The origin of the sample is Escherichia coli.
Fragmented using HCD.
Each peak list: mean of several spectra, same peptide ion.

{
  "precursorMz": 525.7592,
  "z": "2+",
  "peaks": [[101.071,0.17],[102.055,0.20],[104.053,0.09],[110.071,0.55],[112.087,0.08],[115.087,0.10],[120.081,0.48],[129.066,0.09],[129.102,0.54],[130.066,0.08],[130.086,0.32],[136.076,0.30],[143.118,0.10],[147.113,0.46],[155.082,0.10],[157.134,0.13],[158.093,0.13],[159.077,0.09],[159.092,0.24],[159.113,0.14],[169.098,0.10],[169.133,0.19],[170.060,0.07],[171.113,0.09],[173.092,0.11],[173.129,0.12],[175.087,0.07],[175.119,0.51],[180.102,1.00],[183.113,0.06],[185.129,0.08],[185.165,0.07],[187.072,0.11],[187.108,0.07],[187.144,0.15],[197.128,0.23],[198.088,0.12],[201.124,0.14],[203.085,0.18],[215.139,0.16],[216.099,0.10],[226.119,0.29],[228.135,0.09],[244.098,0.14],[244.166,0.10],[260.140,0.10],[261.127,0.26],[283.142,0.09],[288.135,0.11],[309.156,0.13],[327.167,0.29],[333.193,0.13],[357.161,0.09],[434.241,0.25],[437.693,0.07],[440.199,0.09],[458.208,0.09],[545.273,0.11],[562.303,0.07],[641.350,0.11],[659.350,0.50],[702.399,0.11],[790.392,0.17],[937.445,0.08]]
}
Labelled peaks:
147.113: y1 +K
333.193: y2 +W
434.241: y3 +T
562.303: y4 +Q
659.350: y5 +P
790.392: y6 +M
261.127: b2 +IM(+15.99)
129.102: y1-18
130.086: y1-17
545.273: y4-17
197.128: b2-64
309.156: int(PQT-18)
327.167: int(PQT)
357.161: int(MPQ)
458.208: int(MPQT)
101.071: immonium Q
104.053: immonium M
159.092: immonium W
ID: IM(+15.99)MPQTWK (prob. 0.99)
Theoretical neutral mass: 1049.5038 Da | Bonds covered: 6 of 7